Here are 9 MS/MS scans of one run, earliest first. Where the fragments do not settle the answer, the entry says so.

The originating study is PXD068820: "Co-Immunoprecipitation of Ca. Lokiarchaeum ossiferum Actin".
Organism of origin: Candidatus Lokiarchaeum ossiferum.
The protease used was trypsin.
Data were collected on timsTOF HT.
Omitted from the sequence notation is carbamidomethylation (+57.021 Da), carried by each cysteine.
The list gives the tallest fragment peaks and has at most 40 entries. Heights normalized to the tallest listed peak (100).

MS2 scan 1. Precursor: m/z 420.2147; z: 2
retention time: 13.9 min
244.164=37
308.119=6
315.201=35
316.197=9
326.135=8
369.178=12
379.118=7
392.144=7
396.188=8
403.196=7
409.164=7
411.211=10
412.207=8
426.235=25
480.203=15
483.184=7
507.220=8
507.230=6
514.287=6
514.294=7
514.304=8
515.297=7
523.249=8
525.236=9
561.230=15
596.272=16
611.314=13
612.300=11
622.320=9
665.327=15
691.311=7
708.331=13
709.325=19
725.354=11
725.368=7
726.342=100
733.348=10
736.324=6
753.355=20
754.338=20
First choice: LN[Ammonia-loss]DAQAPK
Confidence: medium, 65%
Close rivals: none close
What each peak is: [(244.164, "y2+"), (308.119, "b3-H2O+"), (315.201, "y3+"), (326.135, "b3+"), (411.211, "p-H2O++"), (426.235, "y4-NH3+"), (507.220, "b5-H2O+"), (514.294, "y5+"), (525.236, "b5+"), (596.272, "b6+"), (611.314, "y6-H2O+"), (612.300, "y6-NH3+"), (708.331, "y7-H2O+"), (709.325, "y7-NH3+"), (726.342, "y7+")]

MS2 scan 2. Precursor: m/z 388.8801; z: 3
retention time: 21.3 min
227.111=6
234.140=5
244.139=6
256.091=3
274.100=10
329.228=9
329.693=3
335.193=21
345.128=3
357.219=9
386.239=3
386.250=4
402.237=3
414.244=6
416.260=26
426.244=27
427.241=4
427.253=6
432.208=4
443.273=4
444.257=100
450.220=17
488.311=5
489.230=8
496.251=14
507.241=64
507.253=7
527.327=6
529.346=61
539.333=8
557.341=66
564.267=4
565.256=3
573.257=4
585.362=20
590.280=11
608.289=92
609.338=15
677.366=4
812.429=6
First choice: SRISITGDTSK
Confidence: medium, 75%
Close rivals: none close
What each peak is: [(227.111, "b2-NH3+"), (244.139, "b2+"), (329.228, "a3+"), (335.193, "y3+"), (416.260, "a4+"), (426.244, "b4-H2O+"), (432.208, "y4-H2O+"), (444.257, "b4+"), (450.220, "y4+"), (489.230, "y5-H2O+"), (507.241, "y5+"), (529.346, "a5+"), (539.333, "b5-H2O+"), (557.341, "b5+"), (590.280, "y6-H2O+"), (608.289, "y6+"), (812.429, "b8-H2O+")]

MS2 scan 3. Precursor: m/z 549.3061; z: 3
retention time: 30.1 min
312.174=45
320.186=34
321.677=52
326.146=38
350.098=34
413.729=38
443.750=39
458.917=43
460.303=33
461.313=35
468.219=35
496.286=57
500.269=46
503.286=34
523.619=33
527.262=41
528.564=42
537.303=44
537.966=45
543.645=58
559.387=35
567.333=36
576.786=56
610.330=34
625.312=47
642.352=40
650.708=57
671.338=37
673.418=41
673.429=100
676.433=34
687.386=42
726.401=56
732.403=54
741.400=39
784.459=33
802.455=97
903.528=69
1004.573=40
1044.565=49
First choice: KIGNTAGTTENVILSK
Confidence: medium, 80%
Close rivals: none close
What each peak is: [(321.677, "b7++"), (413.729, "b9-H2O++"), (443.750, "y8-NH3++"), (496.286, "b5-H2O+"), (543.645, "p-NH3+++"), (559.387, "y5+"), (567.333, "b6-H2O+"), (642.352, "b7+"), (673.429, "y6+"), (741.400, "b15-H2O++"), (784.459, "y7-H2O+"), (802.455, "y7+"), (903.528, "y8+"), (1004.573, "y9+"), (1044.565, "y10-NH3+")]

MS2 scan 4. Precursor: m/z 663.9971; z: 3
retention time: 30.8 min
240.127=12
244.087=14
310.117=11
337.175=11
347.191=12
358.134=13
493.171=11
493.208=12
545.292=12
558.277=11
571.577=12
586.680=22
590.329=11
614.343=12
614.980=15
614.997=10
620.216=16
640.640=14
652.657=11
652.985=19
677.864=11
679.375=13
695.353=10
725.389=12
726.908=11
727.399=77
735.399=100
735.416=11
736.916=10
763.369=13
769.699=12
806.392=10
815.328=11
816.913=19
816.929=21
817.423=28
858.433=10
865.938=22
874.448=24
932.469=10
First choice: DQNYP[Oxidation]GAIAIHHPNVAEK
Confidence: very low, 30%
Close rivals: none close
What each peak is: [(347.191, "y3+"), (358.134, "b3+"), (735.399, "y14++"), (816.929, "y15++"), (817.423, "y15++ M+1")]

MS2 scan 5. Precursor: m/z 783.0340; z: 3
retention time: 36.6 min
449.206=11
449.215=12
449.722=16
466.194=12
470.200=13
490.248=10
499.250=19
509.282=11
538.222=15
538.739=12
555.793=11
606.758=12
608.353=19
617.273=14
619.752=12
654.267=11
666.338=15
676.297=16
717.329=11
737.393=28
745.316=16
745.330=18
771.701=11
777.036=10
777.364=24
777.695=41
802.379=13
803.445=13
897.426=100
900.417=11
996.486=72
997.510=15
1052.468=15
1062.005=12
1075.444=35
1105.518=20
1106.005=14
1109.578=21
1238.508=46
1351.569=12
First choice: none found

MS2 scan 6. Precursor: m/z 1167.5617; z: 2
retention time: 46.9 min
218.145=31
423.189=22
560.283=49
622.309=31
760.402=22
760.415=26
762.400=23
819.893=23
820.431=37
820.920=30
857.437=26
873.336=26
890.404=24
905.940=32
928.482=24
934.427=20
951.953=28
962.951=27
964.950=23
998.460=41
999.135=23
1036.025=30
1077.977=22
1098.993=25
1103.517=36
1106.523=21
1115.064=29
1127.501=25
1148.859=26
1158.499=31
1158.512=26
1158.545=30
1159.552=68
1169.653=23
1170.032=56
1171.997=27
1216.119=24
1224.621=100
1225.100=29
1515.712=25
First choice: NGFIQSLNDDPSQSTNVLGEAK
Confidence: low, 40%
Close rivals: none close
What each peak is: [(560.283, "b5+"), (760.402, "b7+"), (951.953, "y18++"), (1158.545, "p-H2O++")]

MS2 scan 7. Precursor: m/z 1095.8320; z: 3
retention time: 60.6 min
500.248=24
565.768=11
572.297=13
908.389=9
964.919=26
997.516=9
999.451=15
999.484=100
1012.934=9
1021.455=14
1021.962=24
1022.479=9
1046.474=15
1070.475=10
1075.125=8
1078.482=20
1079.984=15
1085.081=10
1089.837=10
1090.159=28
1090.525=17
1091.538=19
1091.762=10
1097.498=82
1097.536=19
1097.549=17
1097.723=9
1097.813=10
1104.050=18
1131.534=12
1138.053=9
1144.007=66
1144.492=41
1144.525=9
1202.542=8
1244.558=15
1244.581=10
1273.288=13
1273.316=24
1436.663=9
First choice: unidentified

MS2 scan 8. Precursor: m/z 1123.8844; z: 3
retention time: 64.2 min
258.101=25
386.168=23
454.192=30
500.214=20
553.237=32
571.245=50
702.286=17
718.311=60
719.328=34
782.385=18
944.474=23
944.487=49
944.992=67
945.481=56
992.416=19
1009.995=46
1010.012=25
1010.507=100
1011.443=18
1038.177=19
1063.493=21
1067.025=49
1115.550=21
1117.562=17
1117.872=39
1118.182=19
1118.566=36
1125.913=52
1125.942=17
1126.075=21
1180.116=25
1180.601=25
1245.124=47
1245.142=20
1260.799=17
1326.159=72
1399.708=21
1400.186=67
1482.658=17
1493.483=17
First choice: EQQNAFYEILNMPNLNEEQ[Deamidated]RNGFIQSLK at M+1
Confidence: medium, 65%
Close rivals: EQQNAFYEILN[Deamidated]MPNLNEEQRN[Deamidated]GFIQSLK, very low, 10%
What each peak is (first sequence): [(386.168, "b3+"), (500.214, "b4+"), (553.237, "b5-H2O+"), (571.245, "b5+"), (718.311, "b6+"), (782.385, "y13++"), (944.487, "y16++"), (944.992, "y16++ M+1"), (992.416, "b8-H2O+"), (1009.995, "y17++"), (1067.025, "y18++"), (1117.562, "p-H2O+++"), (1117.872, "p-NH3+++"), (1180.116, "y20++"), (1326.159, "y22++"), (1399.708, "y23++")]

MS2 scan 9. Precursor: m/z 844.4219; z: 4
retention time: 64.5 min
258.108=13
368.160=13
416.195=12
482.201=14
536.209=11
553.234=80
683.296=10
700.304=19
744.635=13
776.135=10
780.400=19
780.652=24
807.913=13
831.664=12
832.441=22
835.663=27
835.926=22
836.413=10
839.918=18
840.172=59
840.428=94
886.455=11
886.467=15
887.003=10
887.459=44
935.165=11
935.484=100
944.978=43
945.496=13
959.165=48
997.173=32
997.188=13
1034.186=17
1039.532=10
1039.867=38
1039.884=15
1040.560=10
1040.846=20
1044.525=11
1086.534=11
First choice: EQQNAFYEILHLPN[Deamidated]LNEEQRN[Deamidated]GFIQSLK
Confidence: very low, 15%
Close rivals: EQQNAFYEILHLPNLN[Deamidated]EEQRN[Deamidated]GFIQSLK, very low, 10%; EQQNAFYEILHLPNLNEEQRN[Deamidated]GFIQ[Deamidated]SLK, very low, 10%; EQQNAFYEILHLPNLNEEQ[Deamidated]RN[Deamidated]GFIQSLK, very low, 10%
Positional isomers that this scan does not fully resolve.
What each peak is (first sequence): [(258.108, "b2+"), (368.160, "b3-H2O+"), (482.201, "b4-H2O+"), (553.234, "b5-H2O+"), (700.304, "b6-H2O+"), (839.918, "p-H2O++++"), (840.172, "p-NH3++++"), (840.428, "p-NH3++++ M+1"), (886.455, "y22+++"), (887.459, "y15-H2O++"), (935.484, "y23+++"), (944.978, "y16++"), (959.165, "y24+++"), (997.173, "y25+++"), (1039.867, "y26+++")]